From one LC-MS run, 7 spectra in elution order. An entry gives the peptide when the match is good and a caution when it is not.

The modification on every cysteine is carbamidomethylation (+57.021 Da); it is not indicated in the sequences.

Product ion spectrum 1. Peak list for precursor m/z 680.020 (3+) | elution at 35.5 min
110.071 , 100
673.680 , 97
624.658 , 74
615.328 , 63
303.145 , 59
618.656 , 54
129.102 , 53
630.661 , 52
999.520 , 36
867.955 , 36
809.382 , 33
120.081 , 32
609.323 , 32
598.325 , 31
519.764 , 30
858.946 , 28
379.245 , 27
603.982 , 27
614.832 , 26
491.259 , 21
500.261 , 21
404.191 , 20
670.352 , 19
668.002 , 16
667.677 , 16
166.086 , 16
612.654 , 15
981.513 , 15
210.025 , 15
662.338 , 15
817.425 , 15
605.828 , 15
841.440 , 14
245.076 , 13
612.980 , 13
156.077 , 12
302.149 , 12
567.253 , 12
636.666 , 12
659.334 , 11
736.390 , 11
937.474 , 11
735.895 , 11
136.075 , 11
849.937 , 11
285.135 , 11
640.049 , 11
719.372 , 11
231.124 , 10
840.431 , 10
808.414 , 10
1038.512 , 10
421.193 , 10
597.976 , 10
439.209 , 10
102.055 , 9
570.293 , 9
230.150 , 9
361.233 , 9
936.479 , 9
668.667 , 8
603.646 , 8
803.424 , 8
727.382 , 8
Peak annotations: y1 (166.086), y2 (303.145), y3 (404.191), y4 (567.253), y6 (809.382), y7 (937.474), y8 (1038.512), y8^2 (519.764), y11^2 (719.372), y13^2 (840.431), y14^3 (598.325), y15^3 (636.666), b2 (245.076), b8 (999.520), b8^2 (500.261), b10^2 (614.832), b12^2 (735.895), b13^2 (817.425), b14^2 (867.955), b15^2 (936.479), y2-18 (285.135), b8-18 (981.513), b8-18^2 (491.259), b10-18^2 (605.828), b11-18^2 (670.352), b12-17^2 (727.382), b13-18^2 (808.414), b14-18^2 (858.946), a1 (102.055), prec-18^3 (673.680), internal-TK (230.150), imm. H (110.071), imm. F (120.081), imm. Y (136.075), b10^2 M+1 (615.328), b12^2 M+1 (736.390)
Best match: EDLNKRKDTKEIYTHF with an M+1 precursor
Reliability: 99%

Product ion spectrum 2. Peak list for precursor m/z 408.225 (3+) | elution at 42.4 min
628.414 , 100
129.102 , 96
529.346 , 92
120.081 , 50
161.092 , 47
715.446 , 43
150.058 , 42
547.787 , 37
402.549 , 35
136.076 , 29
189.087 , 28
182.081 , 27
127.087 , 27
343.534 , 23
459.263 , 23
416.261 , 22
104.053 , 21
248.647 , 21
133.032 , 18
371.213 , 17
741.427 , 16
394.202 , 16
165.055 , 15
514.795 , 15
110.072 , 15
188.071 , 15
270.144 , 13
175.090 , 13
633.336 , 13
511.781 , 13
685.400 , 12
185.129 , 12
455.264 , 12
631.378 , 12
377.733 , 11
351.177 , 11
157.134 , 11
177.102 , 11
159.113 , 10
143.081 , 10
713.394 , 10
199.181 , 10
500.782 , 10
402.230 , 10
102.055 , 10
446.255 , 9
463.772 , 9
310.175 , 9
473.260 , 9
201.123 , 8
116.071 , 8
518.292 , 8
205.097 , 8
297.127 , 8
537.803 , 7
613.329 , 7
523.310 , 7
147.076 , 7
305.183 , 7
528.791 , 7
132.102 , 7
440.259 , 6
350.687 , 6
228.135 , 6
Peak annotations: y1 (150.058), y2 (297.127), y9^2 (547.787), b6 (741.427), b6^2 (371.213), b8^2 (463.772), b4-17^2 (248.647), b8-17^2 (455.264), b9-17^2 (528.791), prec-17^3 (402.549), imm. E (102.055), imm. M (104.053), imm. F (120.081)
Best match: KLRDVEKGFM
Reliability: 65%
Other contenders: KIRDVEKGFM [20%]; something else [15%]

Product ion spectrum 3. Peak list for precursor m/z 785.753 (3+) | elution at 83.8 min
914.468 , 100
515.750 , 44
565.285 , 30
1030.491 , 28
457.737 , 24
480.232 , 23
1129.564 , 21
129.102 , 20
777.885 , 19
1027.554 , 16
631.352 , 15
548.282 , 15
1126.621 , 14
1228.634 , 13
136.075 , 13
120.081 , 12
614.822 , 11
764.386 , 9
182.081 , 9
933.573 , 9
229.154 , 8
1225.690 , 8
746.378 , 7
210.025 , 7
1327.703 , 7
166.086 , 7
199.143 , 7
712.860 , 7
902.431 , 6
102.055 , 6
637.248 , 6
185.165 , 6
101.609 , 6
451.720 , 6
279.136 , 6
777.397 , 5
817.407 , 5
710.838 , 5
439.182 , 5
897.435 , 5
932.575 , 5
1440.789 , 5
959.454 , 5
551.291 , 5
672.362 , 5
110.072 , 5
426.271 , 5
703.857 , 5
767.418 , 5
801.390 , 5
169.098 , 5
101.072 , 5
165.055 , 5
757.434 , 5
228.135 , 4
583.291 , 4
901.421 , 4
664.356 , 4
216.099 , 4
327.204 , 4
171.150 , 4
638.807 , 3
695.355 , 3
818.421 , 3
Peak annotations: y5 (631.352), y6 (746.378), y7 (817.407), y8 (914.468), y8^2 (457.737), y9 (1027.554), y10 (1126.621), y11 (1225.690), b4 (548.282), b7 (902.431), b7^2 (451.720), b8 (959.454), b8^2 (480.232), b9 (1030.491), b9^2 (515.750), b10 (1129.564), b10^2 (565.285), b11 (1228.634), b11^2 (614.822), b12 (1327.703), b12^2 (664.356), b13 (1440.789), y8-17 (897.435), internal-PA (169.098), internal-VV-28 (171.150), internal-VV (199.143), internal-SQ (216.099), internal-GAV (228.135), internal-GAVV (327.204), imm. Q (101.072), imm. E (102.055), imm. Y (136.075)
Best match: RIYDPQEGAVVVLPADSQQRL with an M+1 precursor
Reliability: 99%

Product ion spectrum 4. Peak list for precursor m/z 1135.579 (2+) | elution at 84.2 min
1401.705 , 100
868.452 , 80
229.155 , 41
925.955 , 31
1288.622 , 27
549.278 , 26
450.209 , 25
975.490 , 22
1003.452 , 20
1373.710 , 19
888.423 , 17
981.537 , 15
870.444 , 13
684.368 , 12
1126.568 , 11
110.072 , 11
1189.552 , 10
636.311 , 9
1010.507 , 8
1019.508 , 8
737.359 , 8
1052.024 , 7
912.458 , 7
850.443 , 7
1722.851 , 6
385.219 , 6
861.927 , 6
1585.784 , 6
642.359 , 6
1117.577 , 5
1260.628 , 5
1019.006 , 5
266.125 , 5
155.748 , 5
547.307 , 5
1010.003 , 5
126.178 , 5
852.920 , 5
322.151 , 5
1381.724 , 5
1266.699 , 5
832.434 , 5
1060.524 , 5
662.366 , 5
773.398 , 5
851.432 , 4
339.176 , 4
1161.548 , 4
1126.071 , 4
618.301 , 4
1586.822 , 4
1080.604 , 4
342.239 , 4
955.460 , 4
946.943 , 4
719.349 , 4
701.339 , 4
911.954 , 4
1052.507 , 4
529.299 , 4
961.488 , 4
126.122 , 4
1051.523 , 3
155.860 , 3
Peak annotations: y5 (547.307), y6 (684.368), y8 (868.452), y9 (981.537), y10 (1080.604), y12 (1266.699), y13 (1381.724), b3 (385.219), b6 (642.359), b7 (773.398), b8 (888.423), b9 (1003.452), b11 (1189.552), b12 (1288.622), b13 (1401.705), b15 (1585.784), b16 (1722.851), b16^2 (861.927), b17^2 (925.955), b18^2 (975.490), b19^2 (1019.006), y5-18 (529.299), y8-18 (850.443), y8-17 (851.432), b16-18^2 (852.920), b19-18^2 (1010.003), b20-18^2 (1060.524), a11 (1161.548), a12 (1260.628), a13 (1373.710), prec-18^2 (1126.071), prec-17^2 (1126.568), internal-HQ (266.125), internal-PSH (322.151), internal-PSHQ (450.209), internal-PSHQV (549.278), internal-PSHQVS (636.311), imm. H (110.072), b19-18^2 M+1 (1010.507), b19^2 M+1 (1019.508)
Best match: LRDSAVMDDSVVIPSHQVSTL with an M+1 precursor
Reliability: 99%

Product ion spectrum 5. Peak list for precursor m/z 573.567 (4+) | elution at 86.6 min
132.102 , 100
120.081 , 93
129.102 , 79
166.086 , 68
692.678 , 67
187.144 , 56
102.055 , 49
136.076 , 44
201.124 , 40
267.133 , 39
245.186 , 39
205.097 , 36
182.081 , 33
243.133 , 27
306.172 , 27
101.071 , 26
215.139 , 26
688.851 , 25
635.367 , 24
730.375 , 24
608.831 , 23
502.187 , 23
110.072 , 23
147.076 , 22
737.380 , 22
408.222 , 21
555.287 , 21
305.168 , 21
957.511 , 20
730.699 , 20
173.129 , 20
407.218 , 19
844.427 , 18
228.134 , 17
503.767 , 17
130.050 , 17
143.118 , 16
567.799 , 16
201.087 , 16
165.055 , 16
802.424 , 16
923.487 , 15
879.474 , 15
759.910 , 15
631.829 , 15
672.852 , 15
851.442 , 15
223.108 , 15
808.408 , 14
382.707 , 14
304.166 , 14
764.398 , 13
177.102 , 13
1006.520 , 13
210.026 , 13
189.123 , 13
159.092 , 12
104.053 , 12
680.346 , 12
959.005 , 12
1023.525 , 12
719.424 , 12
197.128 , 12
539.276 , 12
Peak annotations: y1 (132.102), y2 (245.186), b2 (243.133), b5 (635.367), b6 (764.398), b6^2 (382.707), b8 (1006.520), b8^2 (503.767), b9^2 (567.799), b10^2 (631.829), b11^2 (688.851), b13^2 (802.424), b15^2 (923.487), b16^2 (959.005), b17^2 (1023.525), b11-17^2 (680.346), a2 (215.139), imm. Q (101.071), imm. E (102.055), imm. H (110.072)
Best match: IERVHELEQQNKVLEAELL with an M+1 precursor
Reliability: 99%

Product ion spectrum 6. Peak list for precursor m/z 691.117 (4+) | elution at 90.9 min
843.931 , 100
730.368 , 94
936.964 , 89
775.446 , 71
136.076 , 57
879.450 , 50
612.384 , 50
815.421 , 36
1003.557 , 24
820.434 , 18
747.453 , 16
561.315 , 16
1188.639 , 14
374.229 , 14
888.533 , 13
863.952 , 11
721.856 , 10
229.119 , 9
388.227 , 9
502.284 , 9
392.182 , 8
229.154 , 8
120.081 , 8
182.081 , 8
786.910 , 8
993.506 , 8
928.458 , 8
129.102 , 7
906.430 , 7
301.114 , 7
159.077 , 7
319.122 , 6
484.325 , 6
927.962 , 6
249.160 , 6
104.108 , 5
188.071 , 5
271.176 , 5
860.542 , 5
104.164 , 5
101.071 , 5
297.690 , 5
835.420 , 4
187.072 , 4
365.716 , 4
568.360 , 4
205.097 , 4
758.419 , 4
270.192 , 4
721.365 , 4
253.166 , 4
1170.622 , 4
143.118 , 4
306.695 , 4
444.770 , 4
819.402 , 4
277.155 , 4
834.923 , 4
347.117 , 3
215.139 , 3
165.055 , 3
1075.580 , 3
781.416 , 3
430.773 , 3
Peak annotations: y1 (205.097), y4 (561.315), y6 (819.402), y7 (906.430), y12^2 (730.368), y13^2 (786.910), y14^2 (815.421), y15^2 (843.931), y16^2 (879.450), y17^2 (936.964), y18^2 (993.506), b2 (270.192), b4 (484.325), b5 (612.384), b5^2 (306.695), b6 (775.446), b6^2 (388.227), b7 (888.533), b7^2 (444.770), b8 (1003.557), b8^2 (502.284), b11 (1188.639), y12-18^2 (721.365), y12-17^2 (721.856), y15-18^2 (834.923), y15-17^2 (835.420), y17-18^2 (927.962), y17-17^2 (928.458), b2-17 (253.166), b5-18^2 (297.690), b6-17 (758.419), b11-18 (1170.622), a6 (747.453), internal-DA-28 (159.077), internal-DA (187.072), internal-IT (215.139), internal-LD (229.119), internal-YL-28 (249.160), internal-YL (277.155), internal-DAGG (301.114), internal-YLD (392.182), imm. Q (101.071), imm. Y (136.076)
Best match: IRITQYLDAGGIPRTAQSEETRVW with an M+1 precursor
Reliability: 99%

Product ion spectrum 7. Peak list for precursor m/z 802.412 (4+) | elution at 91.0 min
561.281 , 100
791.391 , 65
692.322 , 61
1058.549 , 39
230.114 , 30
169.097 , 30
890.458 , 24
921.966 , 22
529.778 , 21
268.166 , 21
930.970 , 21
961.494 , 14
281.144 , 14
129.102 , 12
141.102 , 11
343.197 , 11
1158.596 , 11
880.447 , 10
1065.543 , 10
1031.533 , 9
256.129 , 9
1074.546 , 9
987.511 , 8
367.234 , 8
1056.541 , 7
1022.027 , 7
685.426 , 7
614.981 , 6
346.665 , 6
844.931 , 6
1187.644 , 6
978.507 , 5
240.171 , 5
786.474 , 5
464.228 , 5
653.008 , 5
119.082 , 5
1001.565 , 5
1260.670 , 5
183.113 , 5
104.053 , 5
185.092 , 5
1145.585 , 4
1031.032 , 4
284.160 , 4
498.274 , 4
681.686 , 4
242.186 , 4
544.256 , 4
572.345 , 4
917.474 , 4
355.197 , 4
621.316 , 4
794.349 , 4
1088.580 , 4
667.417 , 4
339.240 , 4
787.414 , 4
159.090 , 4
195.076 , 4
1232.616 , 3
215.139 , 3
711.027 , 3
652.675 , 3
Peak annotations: y4 (464.228), y5 (561.281), y5^2 (281.144), y6 (692.322), y6^2 (346.665), y7 (791.391), y8 (890.458), y9 (961.494), y10 (1058.549), y10^2 (529.778), y11 (1145.585), y12 (1232.616), b2 (230.114), b3 (343.197), b5 (572.345), b6 (685.426), b7 (786.474), b9 (1001.565), b10 (1187.644), b13^2 (787.414), b14^2 (844.931), b15^2 (880.447), b16^2 (930.970), b17^2 (987.511), b18^2 (1031.032), b19^2 (1074.546), b21^2 (1158.596), y5-17 (544.256), b6-18 (667.417), b16-18^2 (921.966), b17-18^2 (978.507), b18-18^2 (1022.027), b19-18^2 (1065.543), internal-PA-28 (141.102), internal-PA (169.097), internal-SP (185.092), internal-TI (215.139), internal-LK (242.186), internal-SPA (256.129), internal-PAV (268.166), internal-SPAV (355.197), internal-PAVV (367.234), internal-PAVVM (498.274), imm. M (104.053), imm. W (159.090), b18^2 M+1 (1031.533)
Best match: TQLKTITSQWKEEDATLSSPAVVMPTMGR with an M+1 precursor
Reliability: 99%

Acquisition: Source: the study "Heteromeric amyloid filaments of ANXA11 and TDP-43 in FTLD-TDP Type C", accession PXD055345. Sample species: Homo sapiens. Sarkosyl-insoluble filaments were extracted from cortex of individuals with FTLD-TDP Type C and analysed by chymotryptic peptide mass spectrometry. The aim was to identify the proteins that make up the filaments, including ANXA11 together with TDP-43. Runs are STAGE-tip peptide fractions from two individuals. Experimental condition: material: prefrontal cortex, sarkosyl-insoluble filament extract; clinical group: FTLD-TDP type C; extract: sarkosyl-insoluble, chymotrypsin digest; fraction: 3. Enzyme: chymotrypsin. Data were collected with HCD fragmentation on Q Exactive Plus.